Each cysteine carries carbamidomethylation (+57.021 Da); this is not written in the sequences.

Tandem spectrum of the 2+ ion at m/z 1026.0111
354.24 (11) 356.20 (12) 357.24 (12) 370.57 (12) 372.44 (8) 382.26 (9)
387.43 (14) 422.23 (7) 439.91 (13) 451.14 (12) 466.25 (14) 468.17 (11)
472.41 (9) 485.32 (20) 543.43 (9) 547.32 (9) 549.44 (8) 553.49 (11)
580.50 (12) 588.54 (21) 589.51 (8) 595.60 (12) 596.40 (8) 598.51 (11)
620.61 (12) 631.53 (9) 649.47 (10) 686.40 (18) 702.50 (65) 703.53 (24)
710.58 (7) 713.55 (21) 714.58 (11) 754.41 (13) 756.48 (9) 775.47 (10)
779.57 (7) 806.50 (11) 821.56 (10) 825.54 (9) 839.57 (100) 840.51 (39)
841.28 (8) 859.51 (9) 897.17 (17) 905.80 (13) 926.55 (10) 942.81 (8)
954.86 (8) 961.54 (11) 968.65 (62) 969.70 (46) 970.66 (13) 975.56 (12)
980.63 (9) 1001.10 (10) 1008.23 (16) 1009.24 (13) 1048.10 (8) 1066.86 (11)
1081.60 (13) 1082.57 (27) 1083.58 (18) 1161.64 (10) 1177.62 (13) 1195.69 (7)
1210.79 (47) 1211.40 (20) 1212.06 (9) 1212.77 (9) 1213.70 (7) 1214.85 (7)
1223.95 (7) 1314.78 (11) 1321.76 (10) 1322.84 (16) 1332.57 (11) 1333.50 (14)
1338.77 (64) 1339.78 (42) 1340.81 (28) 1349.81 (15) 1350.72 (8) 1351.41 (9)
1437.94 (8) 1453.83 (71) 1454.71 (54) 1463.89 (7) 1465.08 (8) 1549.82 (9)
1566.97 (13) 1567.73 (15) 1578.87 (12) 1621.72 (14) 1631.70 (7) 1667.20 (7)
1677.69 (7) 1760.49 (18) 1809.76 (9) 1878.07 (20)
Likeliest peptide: LQNEIDQELEHNNSLVR [confident]
Mods: none
Chemical formula: C85H139N27O32
Calculated mass: 2050.0079 Da
Error: -0.1 ppm
Matched intensity: 52%
Backbone bonds with an ion: 12 of 16
Stretches of unproven order: L1-Q2, N13-S14, L15-R17
Labelled peaks:
y7	839.57
y12	1453.83
y6	702.50
y11	1338.77
y8	968.65
y12 13C	1454.71
y10	1210.79
y8 13C	969.70
y11 13C	1339.78
y7 13C	840.51
y6 13C	703.53
y5	588.54
b6	713.55
b4	485.32
b11	1349.81
y3	387.43
y15^2	905.80
y9	1081.60
y13	1566.97
b5-H2O	580.50
b3	356.20
b6 13C	714.58
b5	598.51
y11-NH3 or a11	1321.76
y7-H2O	821.56
a13 or y13-NH3	1549.82
b10	1212.77
y5 13C	589.51
b11 13C	1350.72
b10-NH3	1195.69
b10 13C	1213.70
b12	1463.89

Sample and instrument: The sample comes from Mus musculus. Recorded for this sample: strain: Neuro2A; material: anti-FLAG immunoprecipitate from whole cell extract; extract: anti-FLAG affinity purification, SDS-PAGE. Cleavage enzyme: trypsin. MS used: LTQ Orbitrap. Fragment masses are of low resolution, good to about 0.5 m/z.